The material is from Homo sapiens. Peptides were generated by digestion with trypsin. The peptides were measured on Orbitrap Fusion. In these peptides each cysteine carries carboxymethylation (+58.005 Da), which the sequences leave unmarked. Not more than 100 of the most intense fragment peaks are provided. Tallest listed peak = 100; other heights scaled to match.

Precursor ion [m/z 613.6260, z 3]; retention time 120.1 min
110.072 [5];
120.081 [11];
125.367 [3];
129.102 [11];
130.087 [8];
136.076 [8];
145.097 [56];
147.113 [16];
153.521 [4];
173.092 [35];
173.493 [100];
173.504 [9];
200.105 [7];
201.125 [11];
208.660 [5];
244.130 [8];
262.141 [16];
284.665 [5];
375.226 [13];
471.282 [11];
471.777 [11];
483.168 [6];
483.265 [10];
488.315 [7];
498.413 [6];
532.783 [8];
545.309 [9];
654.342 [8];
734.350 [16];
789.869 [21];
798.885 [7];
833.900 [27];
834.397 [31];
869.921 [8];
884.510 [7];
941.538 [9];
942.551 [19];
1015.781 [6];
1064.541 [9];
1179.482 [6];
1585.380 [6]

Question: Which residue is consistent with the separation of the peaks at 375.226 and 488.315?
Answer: Subtraction gives 113.089, which matches the residue mass of leucine or isoleucine (L/I) (113.084).

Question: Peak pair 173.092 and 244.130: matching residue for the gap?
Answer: Gap: 71.038 | Match: alanine (A) | Residue mass: 71.037

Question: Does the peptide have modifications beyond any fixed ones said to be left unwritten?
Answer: Nope.

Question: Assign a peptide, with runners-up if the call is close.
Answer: TAAQCLEHYEFLLDK (prob. 99%)

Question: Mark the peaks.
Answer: 147.113 (y1), 262.141 (y2), 375.226 (y3), 488.315 (y4), 1064.541 (y8), 532.783 (y8(2+)), 734.350 (y11(2+)), 833.900 (y13(2+)), 173.092 (b2), 244.130 (b3), 129.102 (y1-H2O), 130.087 (y1-NH3), 471.282 (y4-NH3), 789.869 (y12-NH3(2+)), 145.097 (a2), 200.105 (internal AQ), 110.072 (imm. H), 120.081 (imm. F), 136.076 (imm. Y), 834.397 (y13(2+) 13C)

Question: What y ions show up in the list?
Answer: y1, y2, y3, y4, y8, y11 and y13.

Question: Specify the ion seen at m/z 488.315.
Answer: Peak at m/z 488.315, assigned y4: the last 4 residues (LLDK), charge 1+.

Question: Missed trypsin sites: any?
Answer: No site was missed.

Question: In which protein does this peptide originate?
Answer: Cell division cycle 5-like protein (CDC5L, Q99459), residues 92 to 106.